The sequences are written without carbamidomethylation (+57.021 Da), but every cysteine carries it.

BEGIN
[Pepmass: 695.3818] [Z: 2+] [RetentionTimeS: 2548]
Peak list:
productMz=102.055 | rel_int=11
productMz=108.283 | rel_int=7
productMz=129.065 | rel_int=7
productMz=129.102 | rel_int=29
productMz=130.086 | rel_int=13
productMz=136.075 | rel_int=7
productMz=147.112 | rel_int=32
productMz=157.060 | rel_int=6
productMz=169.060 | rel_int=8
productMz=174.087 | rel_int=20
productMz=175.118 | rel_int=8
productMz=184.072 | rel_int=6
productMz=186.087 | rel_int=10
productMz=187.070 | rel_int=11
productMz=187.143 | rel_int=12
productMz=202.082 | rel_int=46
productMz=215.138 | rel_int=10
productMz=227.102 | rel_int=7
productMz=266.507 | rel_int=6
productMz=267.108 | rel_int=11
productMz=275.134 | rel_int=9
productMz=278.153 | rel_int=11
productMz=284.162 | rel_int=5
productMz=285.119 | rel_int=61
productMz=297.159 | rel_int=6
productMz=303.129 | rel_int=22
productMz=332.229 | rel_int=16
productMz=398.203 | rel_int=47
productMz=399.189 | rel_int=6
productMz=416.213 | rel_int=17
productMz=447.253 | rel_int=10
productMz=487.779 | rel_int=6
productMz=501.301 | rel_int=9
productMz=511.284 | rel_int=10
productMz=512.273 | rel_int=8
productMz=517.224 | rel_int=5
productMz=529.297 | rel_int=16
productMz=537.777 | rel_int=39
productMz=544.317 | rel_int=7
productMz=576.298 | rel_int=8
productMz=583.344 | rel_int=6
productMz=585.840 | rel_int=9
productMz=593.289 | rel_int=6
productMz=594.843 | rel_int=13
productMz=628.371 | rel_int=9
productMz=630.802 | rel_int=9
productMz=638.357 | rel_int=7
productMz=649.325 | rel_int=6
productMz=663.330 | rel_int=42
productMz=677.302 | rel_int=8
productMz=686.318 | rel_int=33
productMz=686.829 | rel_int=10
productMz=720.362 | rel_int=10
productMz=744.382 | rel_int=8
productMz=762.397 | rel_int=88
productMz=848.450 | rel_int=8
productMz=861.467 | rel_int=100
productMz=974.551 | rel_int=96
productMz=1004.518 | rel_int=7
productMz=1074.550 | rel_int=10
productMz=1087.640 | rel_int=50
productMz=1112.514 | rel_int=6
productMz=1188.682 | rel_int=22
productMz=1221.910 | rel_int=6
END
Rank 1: NSTLLVVSEDGKK [0.99]
Chemical formula: C59H104N16O22
Mass error: -1.5 ppm
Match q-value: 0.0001
Measured neutral mass: 1388.749 Da
Residues whose order the peaks leave open: G11-K12
Ion assignments: 861.467 = y8 | 974.551 = y9 | 762.397 = y7 | 285.119 = b3-H2O | 1087.640 = y10 | 398.203 = b4-H2O | 202.082 = b2 | 663.330 = y6 | 147.112 = y1 | 129.102 = y1-H2O | 303.129 = b3 | 1188.682 = y11 | 174.087 = a2 | 416.213 = b4 | 529.297 = b5 | 332.229 = y3 | 594.843 = y11^2+ | 130.086 = y1-NH3 | 187.143 = int TL-CO | 102.055 = imm E | 511.284 = b5-H2O | 215.138 = int TL | 447.253 = y4 | 585.840 = y11-H2O^2+ | 275.134 = a3 | 501.301 = a5 | 628.371 = b6 | 576.298 = y5 | 512.273 = b5-NH3 | 744.382 = y7-H2O | 544.317 = y10^2+ | 638.357 = y12^2+ | 487.779 = y9^2+ | 184.072 = b2-H2O | 399.189 = b4-NH3

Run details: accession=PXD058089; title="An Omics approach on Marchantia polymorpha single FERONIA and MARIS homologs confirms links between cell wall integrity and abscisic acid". Sampled organism(s): Marchantia polymorpha. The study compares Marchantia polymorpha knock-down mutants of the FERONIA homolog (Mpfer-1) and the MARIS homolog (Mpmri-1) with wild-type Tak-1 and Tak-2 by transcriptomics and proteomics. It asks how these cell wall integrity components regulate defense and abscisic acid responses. Experimental condition: run type: fraction series; material: thallus with rhizoids; pooled conditions: Tak-1, Tak-2, Mpfer-1, Mpmri-1; extract: strong cation exchange fractionation; fraction: SCX fraction 5. Proteolytic enzyme: trypsin. The instrument in this experiment was Q Exactive Plus; ions were fragmented by HCD.